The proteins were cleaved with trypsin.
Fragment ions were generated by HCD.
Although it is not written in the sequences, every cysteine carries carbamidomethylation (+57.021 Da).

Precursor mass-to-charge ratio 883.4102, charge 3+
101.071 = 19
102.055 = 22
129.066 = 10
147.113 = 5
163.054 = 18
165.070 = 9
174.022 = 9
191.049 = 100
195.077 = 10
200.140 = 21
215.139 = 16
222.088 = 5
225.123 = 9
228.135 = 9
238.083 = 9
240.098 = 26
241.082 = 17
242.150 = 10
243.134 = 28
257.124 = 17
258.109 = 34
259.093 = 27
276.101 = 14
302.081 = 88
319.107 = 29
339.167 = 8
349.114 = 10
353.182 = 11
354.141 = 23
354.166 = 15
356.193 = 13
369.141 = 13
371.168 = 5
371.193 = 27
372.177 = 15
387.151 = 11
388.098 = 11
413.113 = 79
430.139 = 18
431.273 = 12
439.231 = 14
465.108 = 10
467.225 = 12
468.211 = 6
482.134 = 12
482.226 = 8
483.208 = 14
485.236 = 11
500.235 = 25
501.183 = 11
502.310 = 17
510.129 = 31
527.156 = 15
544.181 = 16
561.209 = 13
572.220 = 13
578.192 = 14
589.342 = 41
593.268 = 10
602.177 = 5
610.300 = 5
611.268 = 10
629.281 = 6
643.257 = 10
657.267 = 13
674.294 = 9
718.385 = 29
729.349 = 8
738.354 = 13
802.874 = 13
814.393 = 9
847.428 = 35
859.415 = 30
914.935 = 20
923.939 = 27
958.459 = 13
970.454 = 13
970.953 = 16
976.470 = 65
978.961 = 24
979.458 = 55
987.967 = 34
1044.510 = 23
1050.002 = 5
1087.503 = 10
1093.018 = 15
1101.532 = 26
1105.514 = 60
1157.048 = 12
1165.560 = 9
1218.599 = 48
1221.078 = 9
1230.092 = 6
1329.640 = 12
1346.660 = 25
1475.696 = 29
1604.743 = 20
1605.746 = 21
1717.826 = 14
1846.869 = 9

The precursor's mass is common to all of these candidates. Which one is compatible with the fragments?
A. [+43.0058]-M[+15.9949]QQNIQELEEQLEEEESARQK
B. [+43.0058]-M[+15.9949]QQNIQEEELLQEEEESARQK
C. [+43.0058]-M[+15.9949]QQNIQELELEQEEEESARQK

Choice A ([+43.0058]-M[+15.9949]QQNIQELEEQLEEEESARQK). The b and y ion matches total 26 for A, 21 for B and 24 for C.

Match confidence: 99%
Peaks accounted for:
101.07  immonium Q
102.06  immonium E
147.11  y1
163.05  a1
191.05  b1
200.14  int NI-CO
215.14  int EL-CO
225.12  int EL-H2O
228.14  int NI
240.10  int QE-H2O
241.08  int EE-H2O
242.15  int IQ
243.13  int EL
257.12  int QQ
258.11  int QE
259.09  int EE
302.08  b2-NH3
319.11  b2
353.18  int IQE-H2O
354.17  int ELE-H2O
356.19  int QNI
369.14  int EEQ-H2O
371.17  int QQN
371.19  int IQE
372.18  int ELE
387.15  int EEQ
430.14  b3-NH3
431.27  y3
485.24  int NIQE
500.24  int QELE
502.31  y4
544.18  b4-NH3
561.21  b4
589.34  y5
657.27  b5-NH3
674.29  b5
718.39  y6
729.35  y12-H2O++
738.35  y12++
802.87  y13++
847.43  y7
859.42  y14++
914.94  y15-H2O++
923.94  y15++
958.46  y8-H2O
976.47  y8
978.96  y16-H2O++
979.46  y16-NH3++
987.97  y16++
1044.51  y17++
1087.50  y9-H2O
1093.02  y18-NH3++
1101.53  y18++
1105.51  y9
1157.05  y19-NH3++
1165.56  y19++
1218.60  y10
1221.08  y20-NH3++
1329.64  y11-NH3
1346.66  y11
1475.70  y12
1604.74  y13
1605.75  y13 isotope
1717.83  y14
1846.87  y15